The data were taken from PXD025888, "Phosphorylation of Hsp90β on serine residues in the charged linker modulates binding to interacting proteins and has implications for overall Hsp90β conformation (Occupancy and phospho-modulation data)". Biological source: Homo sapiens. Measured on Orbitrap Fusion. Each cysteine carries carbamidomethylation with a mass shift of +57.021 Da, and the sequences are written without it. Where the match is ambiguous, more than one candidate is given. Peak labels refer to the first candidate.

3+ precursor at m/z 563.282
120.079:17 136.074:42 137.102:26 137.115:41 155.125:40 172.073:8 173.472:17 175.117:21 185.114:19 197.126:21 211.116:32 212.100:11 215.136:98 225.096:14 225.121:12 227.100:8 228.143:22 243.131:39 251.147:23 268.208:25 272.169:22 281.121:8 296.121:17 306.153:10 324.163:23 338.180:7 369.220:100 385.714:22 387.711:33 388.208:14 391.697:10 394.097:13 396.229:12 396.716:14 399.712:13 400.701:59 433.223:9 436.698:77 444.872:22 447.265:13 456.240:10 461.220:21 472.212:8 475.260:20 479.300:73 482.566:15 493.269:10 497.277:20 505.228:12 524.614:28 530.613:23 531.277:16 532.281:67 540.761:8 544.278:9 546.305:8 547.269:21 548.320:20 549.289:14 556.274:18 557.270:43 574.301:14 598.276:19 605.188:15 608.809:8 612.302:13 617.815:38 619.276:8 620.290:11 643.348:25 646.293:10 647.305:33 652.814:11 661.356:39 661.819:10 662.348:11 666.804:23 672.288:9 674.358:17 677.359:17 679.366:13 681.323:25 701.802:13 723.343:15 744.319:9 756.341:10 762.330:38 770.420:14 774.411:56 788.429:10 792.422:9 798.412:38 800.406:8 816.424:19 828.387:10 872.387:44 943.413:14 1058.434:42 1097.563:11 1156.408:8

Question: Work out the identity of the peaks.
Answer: 155.13 is y(1); 268.21 is y(2); 479.30 is y(4); 646.29 is y(5); 872.39 is y(7); 436.70 is y(7)(2+); 505.23 is y(8)(2+); 598.28 is y(10)(2+); 666.80 is y(11)(2+); 444.87 is y(11)(3+); 723.34 is y(12)(2+); 482.57 is y(12)(3+); 243.13 is b(2); 493.27 is b(4); 679.37 is b(6); 816.42 is b(7); 137.12 is y(1)-18; 548.32 is y(5)-98; 677.36 is y(6)-98; 774.41 is y(7)-98; 387.71 is y(7)-98(2+); 456.24 is y(8)-98(2+); 1097.56 is y(10)-98; 549.29 is y(10)-98(2+); 617.82 is y(11)-98(2+); 674.36 is y(12)-98(2+); 225.12 is b(2)-18; 475.26 is b(4)-18; 661.36 is b(6)-18; 798.41 is b(7)-18; 399.71 is b(7)-18(2+); 556.27 is b(10)-98(2+); 661.82 is b(12)-98(2+); 701.80 is b(12)-18(2+); 215.14 is a(2); 788.43 is a(7); 530.61 is precursor-98(3+); 557.27 is precursor-18(3+); 212.10 is internal PN; 225.10 is internal HS; 227.10 is internal PE; 251.15 is internal LH; 306.15 is internal HSV-18; 324.16 is internal HSV; 338.18 is internal LHS; 394.10 is internal PES(ph); 461.22 is internal HSVH; 605.19 is internal PES(ph)PN; 388.21 is y(7)-98(2+) M+1

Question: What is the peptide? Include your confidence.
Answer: ELLHSVHPES(ph)PNLK(+8)
ID confidence: 99%
Competing matches: none